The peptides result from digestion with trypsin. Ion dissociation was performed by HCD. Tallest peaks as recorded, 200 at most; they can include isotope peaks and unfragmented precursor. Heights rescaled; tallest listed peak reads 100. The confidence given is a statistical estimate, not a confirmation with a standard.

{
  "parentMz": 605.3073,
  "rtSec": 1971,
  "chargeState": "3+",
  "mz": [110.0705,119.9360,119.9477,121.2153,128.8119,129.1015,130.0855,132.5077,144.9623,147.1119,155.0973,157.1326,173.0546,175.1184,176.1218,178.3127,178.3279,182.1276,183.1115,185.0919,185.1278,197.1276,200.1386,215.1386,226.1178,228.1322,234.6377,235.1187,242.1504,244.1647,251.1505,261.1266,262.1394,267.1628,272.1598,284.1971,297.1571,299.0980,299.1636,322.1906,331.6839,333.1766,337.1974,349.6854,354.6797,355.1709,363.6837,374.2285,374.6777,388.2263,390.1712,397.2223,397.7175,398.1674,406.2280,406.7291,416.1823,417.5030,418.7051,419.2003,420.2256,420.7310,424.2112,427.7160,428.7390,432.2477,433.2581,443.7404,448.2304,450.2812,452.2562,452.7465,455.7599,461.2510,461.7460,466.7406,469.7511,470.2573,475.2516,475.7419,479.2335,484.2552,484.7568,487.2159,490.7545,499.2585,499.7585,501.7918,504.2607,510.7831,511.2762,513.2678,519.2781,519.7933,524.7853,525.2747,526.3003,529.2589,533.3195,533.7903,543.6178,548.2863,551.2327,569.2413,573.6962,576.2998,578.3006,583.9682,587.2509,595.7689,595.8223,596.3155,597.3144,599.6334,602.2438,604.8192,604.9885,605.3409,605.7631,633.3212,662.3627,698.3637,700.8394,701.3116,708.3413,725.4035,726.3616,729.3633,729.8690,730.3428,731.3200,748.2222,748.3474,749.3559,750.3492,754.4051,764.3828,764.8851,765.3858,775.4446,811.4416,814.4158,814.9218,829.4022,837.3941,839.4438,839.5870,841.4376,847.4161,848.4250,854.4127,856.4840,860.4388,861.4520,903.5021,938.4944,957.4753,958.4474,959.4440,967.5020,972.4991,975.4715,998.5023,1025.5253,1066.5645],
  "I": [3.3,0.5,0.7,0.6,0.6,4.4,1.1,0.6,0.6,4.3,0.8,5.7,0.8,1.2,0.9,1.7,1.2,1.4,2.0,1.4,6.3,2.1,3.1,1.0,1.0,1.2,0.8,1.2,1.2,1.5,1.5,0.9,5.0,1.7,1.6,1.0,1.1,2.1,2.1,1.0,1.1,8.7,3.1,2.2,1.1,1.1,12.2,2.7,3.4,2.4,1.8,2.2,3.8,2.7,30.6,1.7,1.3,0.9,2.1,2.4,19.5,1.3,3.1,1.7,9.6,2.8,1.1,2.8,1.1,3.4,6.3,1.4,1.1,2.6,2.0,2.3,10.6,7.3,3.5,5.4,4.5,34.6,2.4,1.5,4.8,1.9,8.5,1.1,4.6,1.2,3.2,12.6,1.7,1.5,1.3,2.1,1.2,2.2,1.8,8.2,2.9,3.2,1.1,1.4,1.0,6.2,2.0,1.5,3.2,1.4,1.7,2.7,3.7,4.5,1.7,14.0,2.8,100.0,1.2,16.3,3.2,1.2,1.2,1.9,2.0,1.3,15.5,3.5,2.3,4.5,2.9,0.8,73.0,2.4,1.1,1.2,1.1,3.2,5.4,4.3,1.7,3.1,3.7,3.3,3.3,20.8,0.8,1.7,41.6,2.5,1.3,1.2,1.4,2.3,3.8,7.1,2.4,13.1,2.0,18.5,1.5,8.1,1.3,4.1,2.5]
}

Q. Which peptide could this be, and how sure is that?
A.
  KAHLM[Oxidation]EIQVN[Deamidated]GGSVADK	confident

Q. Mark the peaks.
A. H immonium (110.0705); y1-H2O (129.1015); y1-NH3 (130.0855); y1 (147.1119); internal N[Deamidated]G (173.0546); b2-H2O (182.1276); b2-NH3 (183.1115); b2 (200.1386); internal QV (228.1322); internal IQ (242.1504); internal HL (251.1505); internal LM[Oxidation] (261.1266); y2 (262.1394); b5(2+) (299.1636); y3 (333.1766); b3 (337.1974); b6-H2O(2+) (354.6797); b6-NH3(2+) (355.1709); b6(2+) (363.6837); y8(2+) (374.6777); internal LM[Oxidation]E (390.1712); b7(2+) (420.2256); b7(2+) M+1 (420.7310); y9(2+) (424.2112); y4 (432.2477); b4-NH3 (433.2581); b4 (450.2812); internal EIQV (470.2573); b8-H2O(2+) (475.2516); b8-NH3(2+) (475.7419); y10-H2O(2+) (479.2335); b8(2+) (484.2552); b8(2+) M+1 (484.7568); y5 (519.2781); b9-H2O(2+) (524.7853); b9-NH3(2+) (525.2747); b5-CH4SO (533.3195); b9(2+) (533.7903); y6 (576.2998); b5 (597.3144); parent-NH3(3+) (599.6334); y7 (633.3212); b6-CH4SO (662.3627); a6 (698.3637); b6-H2O (708.3413); b6 (726.3616); y8-H2O (730.3428); y8-NH3 (731.3200); y8 (748.3474); y8 M+1 (749.3559); b7-CH4SO (775.4446); y9-H2O (829.4022); b7 (839.4438); y9 (847.4161); y9 M+1 (848.4250); b8-CH4SO (903.5021); y10-H2O (957.4753); y10-NH3 (958.4474); y10-NH3 M+1 (959.4440); b8 (967.5020); y10 (975.4715); b9 (1066.5645)

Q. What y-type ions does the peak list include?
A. y1, y2, y3, y4, y5, y6, y7, y8, y9 and y10.

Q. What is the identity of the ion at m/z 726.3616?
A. m/z 726.3616, ion b6, the first 6 residues (KAHLME), charge 1+.